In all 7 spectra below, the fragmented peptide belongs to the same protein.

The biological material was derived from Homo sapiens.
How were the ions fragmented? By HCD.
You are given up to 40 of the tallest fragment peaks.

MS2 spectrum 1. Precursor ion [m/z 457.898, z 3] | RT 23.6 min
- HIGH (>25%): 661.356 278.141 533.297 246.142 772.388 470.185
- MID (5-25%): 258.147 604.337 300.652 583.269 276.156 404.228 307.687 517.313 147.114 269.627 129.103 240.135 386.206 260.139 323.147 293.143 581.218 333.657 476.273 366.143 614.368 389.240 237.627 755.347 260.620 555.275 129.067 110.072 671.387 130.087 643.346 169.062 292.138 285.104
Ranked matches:
#1 GQHM[Oxidation]IQGAGSLEK, probability 99%
What each peak is: 110.072 (immonium H); 129.067 (GA internal); 129.103 (y1-H2O); 130.087 (y1-NH3); 147.114 (y1); 169.062 (b2-NH3); 258.147 (y2-H2O); 276.156 (y2); 285.104 (HM[Oxidation] internal); 292.138 (b5++); 323.147 (b3); 386.206 (y8-H2O++); 389.240 (y3); 470.185 (b4); 476.273 (y4); 533.297 (y5); 555.275 (a5); 583.269 (b5); 604.337 (y6); 643.346 (y7-H2O); 661.356 (y7); 772.388 (y8-NH3)

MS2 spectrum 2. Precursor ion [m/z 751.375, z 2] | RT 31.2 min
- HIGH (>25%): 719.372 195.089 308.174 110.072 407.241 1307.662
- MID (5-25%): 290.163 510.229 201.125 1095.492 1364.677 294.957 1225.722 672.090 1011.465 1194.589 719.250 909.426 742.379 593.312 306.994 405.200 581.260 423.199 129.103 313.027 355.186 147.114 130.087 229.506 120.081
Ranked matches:
#1 HGLVADSLQASM[Oxidation]EK, probability 99%
What each peak is: 110.072 (immonium H); 129.103 (y1-H2O); 130.087 (y1-NH3); 147.114 (y1); 195.089 (b2); 201.125 (SL internal); 290.163 (b3-H2O); 308.174 (b3); 407.241 (b4); 423.199 (y3); 510.229 (y4); 581.260 (y5); 593.312 (b6); 719.372 (prec-CH4SO++); 742.379 (prec-H2O++); 909.426 (y8); 1095.492 (y10); 1194.589 (y11); 1307.662 (y12); 1364.677 (y13)

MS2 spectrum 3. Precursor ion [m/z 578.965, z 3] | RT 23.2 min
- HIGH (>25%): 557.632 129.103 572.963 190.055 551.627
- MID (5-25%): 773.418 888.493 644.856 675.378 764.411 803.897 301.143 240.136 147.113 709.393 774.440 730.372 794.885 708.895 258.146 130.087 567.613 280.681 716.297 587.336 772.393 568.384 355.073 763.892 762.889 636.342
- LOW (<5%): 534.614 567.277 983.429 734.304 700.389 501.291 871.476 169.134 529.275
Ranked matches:
#1 [Acetyl]-M[Oxidation]EKDATLNVDRKEK, probability 99%
What each peak is: 129.103 (y1-H2O); 130.087 (y1-NH3); 147.113 (y1); 190.055 (b1); 258.146 (y2-H2O); 280.681 (y4++); 501.291 (y8++); 529.275 (DRKE internal); 557.632 (prec-CH4SO+++); 572.963 (prec-H2O+++); 587.336 (y10++); 636.342 (y11-NH3++); 644.856 (y11++); 675.378 (y5); 700.389 (y12-NH3++); 708.895 (y12++); 709.393 (y12++ iso1); 716.297 (b6-H2O); 730.372 (b12++); 734.304 (b6); 764.411 (y13-H2O++); 773.418 (y13++); 774.440 (y6); 794.885 (b13++); 871.476 (y7-NH3); 888.493 (y7)

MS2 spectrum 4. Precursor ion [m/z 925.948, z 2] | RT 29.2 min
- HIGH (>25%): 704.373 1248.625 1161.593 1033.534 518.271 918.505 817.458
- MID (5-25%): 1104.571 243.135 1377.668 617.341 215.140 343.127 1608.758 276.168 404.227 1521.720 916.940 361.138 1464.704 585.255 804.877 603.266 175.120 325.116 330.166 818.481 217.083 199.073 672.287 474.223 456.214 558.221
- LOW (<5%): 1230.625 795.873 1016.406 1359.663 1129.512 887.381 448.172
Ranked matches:
#1 LESGSESGADTISVNQTR, probability 99%
What each peak is: 175.120 (y1); 199.073 (ES-H2O internal); 215.140 (a2); 217.083 (ES internal); 243.135 (b2); 276.168 (y2); 330.166 (b3); 361.138 (ESGS internal); 404.227 (y3); 456.214 (b5-H2O); 474.223 (b5); 518.271 (y4); 585.255 (b6-H2O); 603.266 (b6); 617.341 (y5); 672.287 (b7-H2O); 704.373 (y6); 795.873 (y16-H2O++); 804.877 (y16++); 817.458 (y7); 916.940 (prec-H2O++); 918.505 (y8); 1033.534 (y9); 1104.571 (y10); 1129.512 (b12-H2O); 1161.593 (y11); 1230.625 (y12-H2O); 1248.625 (y12); 1359.663 (y13-H2O); 1377.668 (y13); 1464.704 (y14); 1521.720 (y15); 1608.758 (y16)

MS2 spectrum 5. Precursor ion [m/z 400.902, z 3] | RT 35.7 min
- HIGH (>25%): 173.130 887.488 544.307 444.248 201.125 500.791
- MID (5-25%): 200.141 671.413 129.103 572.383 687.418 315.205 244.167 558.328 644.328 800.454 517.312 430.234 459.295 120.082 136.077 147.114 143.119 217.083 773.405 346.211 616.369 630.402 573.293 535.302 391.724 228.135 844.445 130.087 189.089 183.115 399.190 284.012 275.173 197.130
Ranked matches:
#1 ISLSEIKDAPK, probability 99%
What each peak is: 129.103 (y1-H2O); 130.087 (y1-NH3); 147.114 (y1); 173.130 (a2); 183.115 (b2-H2O); 189.089 (SE-CO internal); 201.125 (b2); 217.083 (SE internal); 244.167 (y2); 315.205 (y3); 391.724 (y7-H2O++); 430.234 (y4); 444.248 (y8++); 500.791 (y9++); 535.302 (y10-H2O++); 544.307 (y10++); 558.328 (y5); 671.413 (y6); 800.454 (y7); 887.488 (y8)

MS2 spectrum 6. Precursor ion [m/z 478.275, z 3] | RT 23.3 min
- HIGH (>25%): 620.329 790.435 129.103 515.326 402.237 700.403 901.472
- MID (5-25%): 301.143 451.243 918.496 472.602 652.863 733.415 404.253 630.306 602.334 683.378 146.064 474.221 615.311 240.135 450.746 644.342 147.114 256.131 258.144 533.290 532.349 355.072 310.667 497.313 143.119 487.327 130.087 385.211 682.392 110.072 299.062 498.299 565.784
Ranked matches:
#1 KTTAIQGISEKEK, probability 99%
What each peak is: 129.103 (y1-H2O); 130.087 (y1-NH3); 147.114 (y1); 258.144 (y2-H2O); 310.667 (y5++); 385.211 (b4-NH3); 402.237 (b4); 404.253 (y3); 450.746 (y8-H2O++); 451.243 (y8-NH3++); 472.602 (prec-NH3+++); 474.221 (SEKE internal); 487.327 (a5); 497.313 (b5-H2O); 498.299 (b5-NH3); 515.326 (b5); 602.334 (y11++); 620.329 (y5); 644.342 (y12-NH3++); 652.863 (y12++); 682.392 (b7-H2O); 683.378 (b7-NH3); 700.403 (b7); 733.415 (y6); 790.435 (y7); 901.472 (y8-NH3); 918.496 (y8)

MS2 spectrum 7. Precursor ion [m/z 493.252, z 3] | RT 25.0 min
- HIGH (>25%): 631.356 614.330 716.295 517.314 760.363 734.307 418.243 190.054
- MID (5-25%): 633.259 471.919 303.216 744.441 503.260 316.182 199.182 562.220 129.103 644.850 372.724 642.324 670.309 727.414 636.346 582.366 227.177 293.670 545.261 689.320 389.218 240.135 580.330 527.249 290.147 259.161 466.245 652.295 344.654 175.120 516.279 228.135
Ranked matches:
#1 [Acetyl]-M[Oxidation]EKDATLNVDRK, probability 99%
What each peak is: 129.103 (y1-H2O); 190.054 (b1); 228.135 (LN internal); 259.161 (y4++); 303.216 (y2); 316.182 (y5++); 372.724 (y6++); 418.243 (y3); 471.919 (prec-CH4SO+++); 516.279 (y9++); 517.314 (y4); 562.220 (b4); 580.330 (y10++); 614.330 (y5-NH3); 631.356 (y5); 633.259 (b5); 644.850 (y11++); 670.309 (b6-CH4SO); 716.295 (b6-H2O); 727.414 (y6-NH3); 734.307 (b6); 744.441 (y6)

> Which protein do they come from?
Rho GTPase-activating protein 7 (DLC1, Q96QB1).